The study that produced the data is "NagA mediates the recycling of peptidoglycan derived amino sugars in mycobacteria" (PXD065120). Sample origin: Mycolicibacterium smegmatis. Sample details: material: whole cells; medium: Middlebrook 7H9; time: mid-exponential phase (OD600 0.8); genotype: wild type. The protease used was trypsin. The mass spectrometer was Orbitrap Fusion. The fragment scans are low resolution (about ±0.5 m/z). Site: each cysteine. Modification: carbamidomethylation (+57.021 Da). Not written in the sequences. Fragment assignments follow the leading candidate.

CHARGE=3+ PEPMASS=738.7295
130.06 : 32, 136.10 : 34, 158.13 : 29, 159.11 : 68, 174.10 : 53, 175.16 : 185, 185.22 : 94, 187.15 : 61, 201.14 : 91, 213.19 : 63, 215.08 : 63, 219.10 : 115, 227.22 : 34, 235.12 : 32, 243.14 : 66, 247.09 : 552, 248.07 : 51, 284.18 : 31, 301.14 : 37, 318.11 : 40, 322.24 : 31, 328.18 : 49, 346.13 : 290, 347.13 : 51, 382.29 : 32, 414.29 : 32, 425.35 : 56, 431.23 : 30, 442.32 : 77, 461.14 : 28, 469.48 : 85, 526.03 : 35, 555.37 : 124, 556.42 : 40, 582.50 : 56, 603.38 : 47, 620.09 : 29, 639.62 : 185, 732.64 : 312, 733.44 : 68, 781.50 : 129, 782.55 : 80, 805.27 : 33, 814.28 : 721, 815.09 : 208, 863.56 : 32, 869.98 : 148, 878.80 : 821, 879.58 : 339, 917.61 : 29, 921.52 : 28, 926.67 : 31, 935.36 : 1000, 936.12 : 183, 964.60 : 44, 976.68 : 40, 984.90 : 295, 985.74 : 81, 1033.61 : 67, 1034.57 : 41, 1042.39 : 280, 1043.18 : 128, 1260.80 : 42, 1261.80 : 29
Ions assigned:
- y1, 175.16
- y4, 442.32
- y5, 555.37
- y7, 781.50
- y9^2, 526.03
- y10^2, 582.50
- y12^2, 732.64
- y13^2, 814.28
- y14^2, 878.80
- y16^2, 984.90
- y17^2, 1042.39
- b2, 247.09
- b3, 346.13
- y1-NH3, 158.13
- y4-NH3, 425.35
- y11-NH3, 1260.80
- a2, 219.10
- a3, 318.11
- a4, 431.23
- y8^2 or b7^2, 469.48
- y11^2 or b10^2, 639.62
- y15^2 or b15^2, 935.36
- imm(Y), 136.10
- imm(W), 159.11
- y5 M+1, 556.42
- y7 M+1, 782.55
- y11-NH3 M+1, 1261.80
Candidates, best first: {"MDVLEYWNIIRPELPGLR": "almost certain, 99%"}
Elemental formula: C102H160N26O27S
Mass error: -0.0 ppm
Share of listed intensity explained: 70%
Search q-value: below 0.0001